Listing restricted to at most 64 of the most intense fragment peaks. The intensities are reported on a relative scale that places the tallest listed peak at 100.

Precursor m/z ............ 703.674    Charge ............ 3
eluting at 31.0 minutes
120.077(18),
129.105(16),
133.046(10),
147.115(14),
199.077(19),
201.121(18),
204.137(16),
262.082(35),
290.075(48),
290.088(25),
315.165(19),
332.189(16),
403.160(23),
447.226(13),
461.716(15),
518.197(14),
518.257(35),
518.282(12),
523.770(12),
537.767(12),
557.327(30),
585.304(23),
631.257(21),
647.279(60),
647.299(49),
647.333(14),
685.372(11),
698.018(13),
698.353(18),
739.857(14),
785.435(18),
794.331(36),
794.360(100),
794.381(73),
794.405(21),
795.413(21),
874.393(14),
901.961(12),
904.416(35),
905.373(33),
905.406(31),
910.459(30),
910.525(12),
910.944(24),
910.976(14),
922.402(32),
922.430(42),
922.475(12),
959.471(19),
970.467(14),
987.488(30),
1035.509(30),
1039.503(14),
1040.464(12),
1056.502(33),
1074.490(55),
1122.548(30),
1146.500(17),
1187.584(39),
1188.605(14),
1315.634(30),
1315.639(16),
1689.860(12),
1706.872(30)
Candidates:
1) C[Carbamidomethyl]EIDLKDISLQFEADQGK	confident, 99%
Mods: carbamidomethylation on C1
Elemental formula: C90H145N23O33S
Bonds covered: 14 of 17
From protein: Annexin (T265_08893, A0A074Z7L5)
Taxon: Opisthorchis viverrini
Order taken from the database: C1-E2, L5-D7
Assigned peaks: 794.360: y(7); 647.299: y(6); 290.075: b(2); 922.430: y(8); 1187.584: b(10); 518.257: y(5); 904.416: y(8)-H2O; 262.082: a(2); 1056.502: b(9)-H2O; 905.406: y(8)-NH3; 910.459: y(16)++; 987.488: b(8); 1035.509: y(9); 1122.548: y(10); 1706.872: y(15); 403.160: b(3); 585.304: b(10)-H2O++; 315.165: y(3)-NH3; 204.137: y(2); 332.189: y(3); 1315.639: b(11); 461.716: y(8)++; 970.467: b(8)-NH3; 874.393: b(7); 147.115: y(1); 518.197: b(4); 447.226: y(4); 537.767: b(9)++; 901.961: y(16)-NH3++; 1689.860: y(15)-NH3; 133.046: a(1)

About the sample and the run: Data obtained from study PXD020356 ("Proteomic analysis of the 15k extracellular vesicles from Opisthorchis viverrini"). Sample species: Opisthorchis viverrini. Sample conditions: material: extracellular vesicles pelleting at 15,000 g (microvesicles); extract: EV cargo (luminal) proteins. Protease for the digest: trypsin. These spectra were measured on TripleTOF 6600.